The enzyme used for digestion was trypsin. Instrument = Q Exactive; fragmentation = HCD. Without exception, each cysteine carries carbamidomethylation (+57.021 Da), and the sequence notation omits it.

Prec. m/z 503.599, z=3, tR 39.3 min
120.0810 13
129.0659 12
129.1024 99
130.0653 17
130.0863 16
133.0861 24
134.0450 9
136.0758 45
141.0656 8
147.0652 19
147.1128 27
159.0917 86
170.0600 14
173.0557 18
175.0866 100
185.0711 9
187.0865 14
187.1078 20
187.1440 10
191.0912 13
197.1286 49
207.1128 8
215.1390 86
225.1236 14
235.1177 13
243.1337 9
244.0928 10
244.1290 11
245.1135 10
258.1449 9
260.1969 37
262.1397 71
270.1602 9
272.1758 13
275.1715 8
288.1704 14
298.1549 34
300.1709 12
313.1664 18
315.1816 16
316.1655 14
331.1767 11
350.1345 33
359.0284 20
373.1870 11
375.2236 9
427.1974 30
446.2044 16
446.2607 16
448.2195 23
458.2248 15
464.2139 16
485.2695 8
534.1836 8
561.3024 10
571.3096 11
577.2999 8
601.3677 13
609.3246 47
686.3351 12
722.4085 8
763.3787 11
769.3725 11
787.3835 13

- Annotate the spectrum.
  y1-H2O: 129.1024
y1-NH3: 130.0863
immonium Y: 136.0758
y1: 147.1128
b2: 244.1290
y2: 260.1969
y3: 375.2236
y4: 446.2607
b4: 458.2248
b5: 571.3096
y5: 609.3246
b6: 686.3351
y6: 722.4085
b7-H2O: 769.3725
b7: 787.3835

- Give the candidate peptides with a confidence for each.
  KDDVLDTIYADLK
How sure: firm, 99%

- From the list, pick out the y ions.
  y1, y2, y3, y4, y5 and y6.

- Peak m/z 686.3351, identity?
  m/z: 686.3351 | Ion: b6 | Description: the first 6 residues (KDDVLD), charge 1+

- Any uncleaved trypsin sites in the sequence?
  The missed-cleavage count is 1, with no cut after K1.